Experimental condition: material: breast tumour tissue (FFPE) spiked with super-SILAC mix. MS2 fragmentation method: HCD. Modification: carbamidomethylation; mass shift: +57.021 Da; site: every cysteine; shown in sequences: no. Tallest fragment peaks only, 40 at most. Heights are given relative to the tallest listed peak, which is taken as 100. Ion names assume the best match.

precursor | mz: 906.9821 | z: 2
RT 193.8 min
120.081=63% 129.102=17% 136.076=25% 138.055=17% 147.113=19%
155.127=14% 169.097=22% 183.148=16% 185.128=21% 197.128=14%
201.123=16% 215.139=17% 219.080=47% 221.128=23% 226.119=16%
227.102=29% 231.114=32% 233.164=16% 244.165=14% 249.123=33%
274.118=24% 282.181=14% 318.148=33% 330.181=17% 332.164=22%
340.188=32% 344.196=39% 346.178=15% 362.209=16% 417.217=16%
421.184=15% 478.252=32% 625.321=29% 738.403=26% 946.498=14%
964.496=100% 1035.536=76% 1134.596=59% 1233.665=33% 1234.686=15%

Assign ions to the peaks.
  147.11 y1 +K
  478.25 y4 +TTE
  625.32 y5 +F
  738.40 y6 +L
  964.50 y8 +PE
  1035.54 y9 +A
  1134.60 y10 +V
  1233.67 y11 +V
  249.12 b2 +FT
  362.21 b3 +I
  946.50 b9
  129.10 y1-H2O
  231.11 b2-H2O
  344.20 b3-H2O
  221.13 a2
  169.10 int(AP)
  185.13 int(IA)
  197.13 int(TI-H2O)
  215.14 int(TI)
  219.08 int(AM(ox))
  227.10 int(PE)
  318.15 int(AM(ox)V)
  332.16 int(IAM(ox))
  340.19 int(PEL)
  346.18 int(M(ox)VV)
  417.22 int(AM(ox)VV)
  120.08 Imm-F

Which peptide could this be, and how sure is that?
FTIAM(ox)VVAPELFTTEK, probability 99%

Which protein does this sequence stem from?
Glycogen debranching enzyme (AGL, P35573), residues 1381 to 1396.

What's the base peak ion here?
Peak m/z 964.496 -> y8: the last 8 residues (PELFTTEK), charge 1+.

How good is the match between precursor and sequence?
+6.5 ppm, based on a calculated m/z of 906.9762.

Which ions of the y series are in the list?
y1, y4, y5, y6, y8, y9, y10 and y11.